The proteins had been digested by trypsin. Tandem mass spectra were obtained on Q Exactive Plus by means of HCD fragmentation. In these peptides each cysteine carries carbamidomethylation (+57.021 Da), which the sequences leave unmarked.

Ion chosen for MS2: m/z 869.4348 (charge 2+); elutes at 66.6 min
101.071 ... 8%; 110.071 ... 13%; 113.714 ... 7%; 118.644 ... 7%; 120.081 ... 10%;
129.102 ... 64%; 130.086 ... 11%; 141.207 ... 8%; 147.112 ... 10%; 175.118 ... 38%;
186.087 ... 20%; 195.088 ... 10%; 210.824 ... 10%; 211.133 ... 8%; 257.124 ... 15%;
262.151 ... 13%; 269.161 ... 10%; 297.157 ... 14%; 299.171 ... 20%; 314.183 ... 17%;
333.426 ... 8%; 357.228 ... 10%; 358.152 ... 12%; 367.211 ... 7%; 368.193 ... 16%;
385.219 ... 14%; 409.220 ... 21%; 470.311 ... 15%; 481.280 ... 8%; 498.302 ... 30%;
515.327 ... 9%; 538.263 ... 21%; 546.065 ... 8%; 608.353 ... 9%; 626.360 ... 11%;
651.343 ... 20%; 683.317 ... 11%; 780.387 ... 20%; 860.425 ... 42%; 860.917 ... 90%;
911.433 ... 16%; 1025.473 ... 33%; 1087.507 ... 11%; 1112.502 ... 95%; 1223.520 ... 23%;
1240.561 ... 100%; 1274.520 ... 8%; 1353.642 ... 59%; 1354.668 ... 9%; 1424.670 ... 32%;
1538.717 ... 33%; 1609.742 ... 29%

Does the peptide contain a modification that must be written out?
Negative.

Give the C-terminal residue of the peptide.
Arginine, written R.

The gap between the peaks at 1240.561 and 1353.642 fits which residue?
The gap equals 113.081 and corresponds to leucine or isoleucine (L/I), which has a residue mass of 113.084.

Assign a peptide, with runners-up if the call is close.
KANALQSNMELEFSR (99%)

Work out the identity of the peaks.
Imm-Q = 101.071; Imm-F = 120.081; y1 = 175.118; int(AN) = 186.087; int(ANA) = 257.124; y2 = 262.151; b3-NH3 = 297.157; int(NAL) = 299.171; b3 = 314.183; b4-H2O = 367.211; b4-NH3 = 368.193; b4 = 385.219; y3 = 409.220; a5 = 470.311; b5-NH3 = 481.280; b5 = 498.302; y4 = 538.263; b6-H2O = 608.353; b6 = 626.360; y5 = 651.343; y6 = 780.387; parent-H2O++ = 860.425; parent-NH3++ = 860.917; y7 = 911.433; y8 = 1025.473; b10 = 1087.507; y9 = 1112.502; y10-NH3 = 1223.520; y10 = 1240.561; y11 = 1353.642; y12 = 1424.670; y13 = 1538.717; y14 = 1609.742

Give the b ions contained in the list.
b3, b4, b5, b6 and b10.

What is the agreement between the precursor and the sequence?
Calculated m/z: 869.4331; error: +2.0 ppm.

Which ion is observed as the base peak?
It is y10 at m/z 1240.561: the last 10 residues (QSNMELEFSR), charge 1+.